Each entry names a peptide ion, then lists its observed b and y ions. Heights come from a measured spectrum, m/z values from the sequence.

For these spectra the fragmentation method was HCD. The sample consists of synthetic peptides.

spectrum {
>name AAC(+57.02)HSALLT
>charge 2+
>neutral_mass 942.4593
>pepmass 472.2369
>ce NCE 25
m/z, abundance, Annotation
120.066, 47, y1
143.081, 2, b2
233.150, 20, y2
299.624, 1, b6(2+)
303.112, 1, b3
346.234, 1, y3
356.166, 10, b7(2+)
412.708, 8, b8(2+)
436.718, 1, y8(2+)
440.171, 3, b4
504.303, 1, y5
527.203, 4, b5
598.240, 19, b6
711.324, 100, b7
801.392, 1, y7
824.408, 37, b8
872.429, 1, y8
}

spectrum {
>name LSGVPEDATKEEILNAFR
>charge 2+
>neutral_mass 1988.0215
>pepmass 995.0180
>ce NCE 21
m/z, abundance, Annotation
175.119, 4, y1
258.145, 5, b3
357.213, 11, b4
698.336, 6, b7
733.436, 3, y6
816.915, 100, y14(2+)
862.478, 3, y7
866.449, 5, y15(2+)
894.960, 10, y16(2+)
938.476, 6, y17(2+)
991.521, 4, y8
998.515, 4, b10
1119.616, 3, y9
1220.663, 5, y10
1256.600, 4, b12
1291.700, 6, y11
1482.769, 3, b14
1632.823, 24, y14
}

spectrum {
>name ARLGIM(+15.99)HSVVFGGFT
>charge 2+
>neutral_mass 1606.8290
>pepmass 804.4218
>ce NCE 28
m/z, abundance, Annotation
120.066, 3, y1
228.146, 4, b2
267.134, 14, y2
324.155, 2, y3
341.230, 3, b3
398.218, 7, b7(2+)
441.734, 39, b8(2+)
491.269, 64, b9(2+)
511.335, 8, b5
528.245, 23, y5
540.803, 100, b10(2+)
614.337, 39, b11(2+)
627.314, 12, y6
642.848, 31, b12(2+)
658.370, 8, b6
671.358, 93, b13(2+)
726.382, 3, y7
744.893, 54, b14(2+)
795.429, 38, b7
813.414, 2, y8
882.461, 8, b8
950.473, 6, y9
981.530, 26, b9
1080.598, 45, b10
1097.508, 2, y10
1227.667, 10, b11
1284.688, 2, b12
1341.710, 10, b13
}

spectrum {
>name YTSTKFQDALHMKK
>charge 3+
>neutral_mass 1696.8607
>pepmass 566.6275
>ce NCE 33
m/z, abundance, Annotation
147.113, 34, y1
265.118, 34, b2
272.157, 14, y4(2+)
275.208, 24, y2
328.699, 2, y5(2+)
364.218, 11, y6(2+)
406.248, 24, y3
486.227, 2, b8(2+)
543.307, 31, y4
559.295, 12, y9(2+)
623.342, 22, y10(2+)
646.817, 8, b11(2+)
656.391, 9, y5
673.866, 19, y11(2+)
712.337, 6, b12(2+)
717.382, 100, y12(2+)
727.428, 19, y6
767.906, 80, y13(2+)
776.385, 7, b13(2+)
842.455, 22, y7
856.420, 3, b7
970.514, 13, y8
1042.484, 4, b9
1117.582, 33, y9
1155.568, 3, b10
1245.677, 4, y10
}

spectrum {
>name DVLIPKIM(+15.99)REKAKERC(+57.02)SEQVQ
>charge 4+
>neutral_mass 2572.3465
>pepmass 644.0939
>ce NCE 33
m/z, abundance, Annotation
147.076, 100, y1
215.103, 78, b2
246.145, 18, y2
328.187, 89, b3
441.271, 6, b4
679.351, 2, y16(3+)
691.043, 5, b17(3+)
711.702, 17, y17(3+)
734.057, 11, b18(3+)
749.396, 3, y18(3+)
776.744, 42, b19(3+)
787.091, 4, y19(3+)
809.766, 9, b20(3+)
1036.061, 3, b17(2+)
1067.049, 6, y17(2+)
1100.583, 3, b18(2+)
1164.612, 4, b19(2+)
}

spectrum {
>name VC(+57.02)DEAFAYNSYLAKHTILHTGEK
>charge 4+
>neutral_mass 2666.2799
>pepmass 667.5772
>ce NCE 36
m/z, abundance, Annotation
147.113, 56, y1
260.106, 48, b2
333.177, 32, y3
375.133, 28, b3
434.225, 83, y4
518.283, 14, y9(2+)
571.283, 83, y5
575.213, 27, b5
582.330, 12, y10(2+)
674.391, 35, y12(2+)
684.367, 52, y6
722.281, 17, b6
755.922, 35, y13(2+)
797.452, 39, y7
799.438, 19, y14(2+)
856.460, 54, y15(2+)
898.499, 64, y8
937.992, 39, y16(2+)
973.510, 44, y17(2+)
1035.558, 100, y9
1047.044, 17, y18(2+)
1163.653, 42, y10
1234.690, 32, y11
}

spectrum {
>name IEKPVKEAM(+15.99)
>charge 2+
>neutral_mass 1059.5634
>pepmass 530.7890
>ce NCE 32
m/z, abundance, Annotation
166.053, 73, y1
237.090, 6, y2
243.134, 14, b2
345.678, 5, y6(2+)
409.726, 31, y7(2+)
474.247, 3, y8(2+)
494.228, 14, y4
593.296, 8, y5
690.349, 100, y6
818.444, 16, y7
947.487, 6, y8
}

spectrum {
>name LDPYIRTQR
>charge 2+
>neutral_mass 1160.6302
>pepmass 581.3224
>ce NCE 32
m/z, abundance, Annotation
175.119, 3, y1
229.118, 1, b2
280.667, 1, y4(2+)
303.178, 1, y2
326.171, 1, b3
337.209, 1, y5(2+)
404.225, 1, y3
418.741, 1, y6(2+)
467.267, 100, y7(2+)
489.234, 1, b4
524.780, 1, y8(2+)
560.326, 1, y4
602.318, 1, b5
673.410, 1, y5
758.420, 1, b6
836.474, 1, y6
859.467, 1, b7
933.526, 1, y7
987.526, 1, b8
}

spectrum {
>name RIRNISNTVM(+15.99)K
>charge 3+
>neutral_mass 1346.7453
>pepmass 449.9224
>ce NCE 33
m/z, abundance, Annotation
147.113, 17, y1
213.650, 3, b3(2+)
270.192, 1, b2
270.672, 3, b4(2+)
294.148, 12, y2
327.214, 3, b5(2+)
370.730, 5, b6(2+)
427.751, 28, b7(2+)
478.275, 100, b8(2+)
494.264, 1, y4
527.809, 54, b9(2+)
601.327, 8, b10(2+)
695.339, 2, y6
955.543, 2, b8
}